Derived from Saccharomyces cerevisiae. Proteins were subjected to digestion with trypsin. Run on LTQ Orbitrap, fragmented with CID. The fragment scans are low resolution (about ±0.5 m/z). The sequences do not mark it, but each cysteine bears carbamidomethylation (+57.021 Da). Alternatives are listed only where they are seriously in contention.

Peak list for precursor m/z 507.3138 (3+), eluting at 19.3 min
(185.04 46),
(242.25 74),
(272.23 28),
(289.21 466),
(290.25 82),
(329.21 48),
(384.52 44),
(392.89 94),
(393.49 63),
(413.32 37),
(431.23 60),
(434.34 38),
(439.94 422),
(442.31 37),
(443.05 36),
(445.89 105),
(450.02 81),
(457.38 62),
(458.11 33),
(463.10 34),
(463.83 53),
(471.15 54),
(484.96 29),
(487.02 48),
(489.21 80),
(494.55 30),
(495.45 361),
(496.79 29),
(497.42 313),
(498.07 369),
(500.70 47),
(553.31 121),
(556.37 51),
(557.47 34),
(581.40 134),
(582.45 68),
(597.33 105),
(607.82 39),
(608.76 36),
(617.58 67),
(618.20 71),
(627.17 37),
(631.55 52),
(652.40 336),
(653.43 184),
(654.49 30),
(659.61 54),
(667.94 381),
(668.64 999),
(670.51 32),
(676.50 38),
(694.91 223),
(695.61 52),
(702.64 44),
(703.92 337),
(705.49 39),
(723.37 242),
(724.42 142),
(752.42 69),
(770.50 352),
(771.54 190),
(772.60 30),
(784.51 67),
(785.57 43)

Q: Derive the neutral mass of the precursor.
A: It comes to 1518.920 Da, via (m/z − 1.00728) × 3.

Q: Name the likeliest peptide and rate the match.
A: IATEASK[Label:2H(4)]LAAYNK[Label:2H(4)]K[Label:2H(4)]
Chance of being right: 98%
Other candidates: none

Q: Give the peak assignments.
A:
m/z 668.64: y12²⁺
m/z 703.92: y13²⁺
m/z 694.91: y13-H2O²⁺
m/z 553.31: y10²⁺ or b11-H2O²⁺
m/z 631.55: y5
m/z 185.04: b2
m/z 705.49: b7

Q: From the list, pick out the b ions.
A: b2 and b7.

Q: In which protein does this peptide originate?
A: Histone H2B.2 (HTB2, P02294), residues 77 to 90 (not unique: other genes encoding it, 1).